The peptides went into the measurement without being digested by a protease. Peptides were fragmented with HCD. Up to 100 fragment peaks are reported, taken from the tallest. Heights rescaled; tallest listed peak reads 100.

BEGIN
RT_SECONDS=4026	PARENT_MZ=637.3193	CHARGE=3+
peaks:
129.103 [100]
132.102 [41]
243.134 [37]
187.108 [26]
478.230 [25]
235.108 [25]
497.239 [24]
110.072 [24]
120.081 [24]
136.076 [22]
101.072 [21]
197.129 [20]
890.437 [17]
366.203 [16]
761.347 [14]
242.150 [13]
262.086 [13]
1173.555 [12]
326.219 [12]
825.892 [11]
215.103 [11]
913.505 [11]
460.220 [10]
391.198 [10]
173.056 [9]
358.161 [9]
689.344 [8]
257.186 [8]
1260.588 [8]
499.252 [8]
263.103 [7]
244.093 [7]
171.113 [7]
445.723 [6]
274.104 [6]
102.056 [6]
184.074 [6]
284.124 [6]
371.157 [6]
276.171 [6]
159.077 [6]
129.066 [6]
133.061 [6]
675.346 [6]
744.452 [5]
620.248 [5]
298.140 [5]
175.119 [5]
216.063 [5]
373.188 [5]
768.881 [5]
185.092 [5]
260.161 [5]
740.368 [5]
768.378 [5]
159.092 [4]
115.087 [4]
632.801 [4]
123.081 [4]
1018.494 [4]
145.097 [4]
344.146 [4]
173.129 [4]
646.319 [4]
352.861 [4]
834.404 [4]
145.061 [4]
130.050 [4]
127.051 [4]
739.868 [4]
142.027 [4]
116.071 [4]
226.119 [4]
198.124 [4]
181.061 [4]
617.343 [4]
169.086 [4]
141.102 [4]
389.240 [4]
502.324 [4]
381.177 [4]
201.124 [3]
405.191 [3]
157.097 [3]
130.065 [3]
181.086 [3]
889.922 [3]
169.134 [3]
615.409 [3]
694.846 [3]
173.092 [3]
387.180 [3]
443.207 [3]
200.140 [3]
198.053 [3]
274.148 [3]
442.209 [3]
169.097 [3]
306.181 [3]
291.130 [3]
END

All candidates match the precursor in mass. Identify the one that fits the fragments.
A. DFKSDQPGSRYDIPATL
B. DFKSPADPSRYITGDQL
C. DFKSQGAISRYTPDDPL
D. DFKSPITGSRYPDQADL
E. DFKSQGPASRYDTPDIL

B, DFKSPADPSRYITGDQL. Matching b and y ions: 5 for A, 14 for B, 5 for C, 6 for D and 5 for E.

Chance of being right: 99%
Peak labels: 101.072: Imm-Q; 120.081: Imm-F; 132.102: y1+; 136.076: Imm-Y; 235.108: a2+; 242.150: y2-H2O+; 243.134: y2-NH3+; 260.161: y2+; 263.103: b2+; 274.104: internal TGD; 284.124: internal PAD; 358.161: y3-NH3+; 371.157: internal SPAD; 373.188: b3-H2O+; 381.177: b7++; 391.198: b3+; 460.220: b4-H2O+; 478.230: b4+; 617.343: internal PSRYI; 632.801: b11++; 646.319: b6+; 689.344: b12++; 739.868: b13++; 740.368: b13++ 13C; 761.347: b7+; 768.378: b14++; 768.881: b14++ 13C; 825.892: b15++; 889.922: b16++